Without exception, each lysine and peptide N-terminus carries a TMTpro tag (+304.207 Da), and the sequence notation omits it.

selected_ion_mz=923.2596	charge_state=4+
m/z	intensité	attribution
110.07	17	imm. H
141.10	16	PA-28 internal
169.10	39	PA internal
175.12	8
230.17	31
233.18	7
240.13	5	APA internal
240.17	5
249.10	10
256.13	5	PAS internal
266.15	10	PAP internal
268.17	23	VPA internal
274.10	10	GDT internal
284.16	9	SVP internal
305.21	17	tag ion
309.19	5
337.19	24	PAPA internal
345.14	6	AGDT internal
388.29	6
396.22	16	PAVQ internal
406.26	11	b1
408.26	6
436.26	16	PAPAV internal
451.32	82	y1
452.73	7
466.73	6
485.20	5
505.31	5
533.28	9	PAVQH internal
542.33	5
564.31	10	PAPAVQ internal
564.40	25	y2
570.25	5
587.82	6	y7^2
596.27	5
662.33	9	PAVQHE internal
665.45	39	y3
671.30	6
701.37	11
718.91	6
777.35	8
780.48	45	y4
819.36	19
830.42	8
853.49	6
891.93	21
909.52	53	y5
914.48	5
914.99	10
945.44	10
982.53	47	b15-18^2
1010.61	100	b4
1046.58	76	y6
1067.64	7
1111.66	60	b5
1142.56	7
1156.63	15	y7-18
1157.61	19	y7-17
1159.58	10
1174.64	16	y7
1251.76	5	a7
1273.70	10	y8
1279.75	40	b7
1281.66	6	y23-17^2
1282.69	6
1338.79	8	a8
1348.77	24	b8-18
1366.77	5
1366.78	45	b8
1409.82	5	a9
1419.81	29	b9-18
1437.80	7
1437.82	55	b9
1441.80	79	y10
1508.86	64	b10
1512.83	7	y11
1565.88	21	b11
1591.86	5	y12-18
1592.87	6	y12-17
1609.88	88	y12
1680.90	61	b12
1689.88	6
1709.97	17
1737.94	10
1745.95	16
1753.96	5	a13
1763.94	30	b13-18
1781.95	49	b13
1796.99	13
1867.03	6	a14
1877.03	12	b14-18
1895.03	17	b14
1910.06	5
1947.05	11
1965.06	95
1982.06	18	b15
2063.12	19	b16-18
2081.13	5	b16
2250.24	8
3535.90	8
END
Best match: TKGDTPASAAGDTLSVPAPAVQHEDTIK
How sure: almost certain
Not ruled out: -
Mods: only the fixed ones | Elemental formula: C142[13C]21H268N36[15N]6O53 | Precursor error: -0.0 ppm | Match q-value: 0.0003 | Observed mass: 3689.009 Da

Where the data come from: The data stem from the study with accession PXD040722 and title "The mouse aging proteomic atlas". Sample organism: Mus musculus. The sample: strain: C57BL/6J; genotype: wild type; mixed in run: ages 6, 15, 24 and 30 months. Enzyme used for proteolysis: trypsin. The peptides were measured on Orbitrap Fusion Lumos.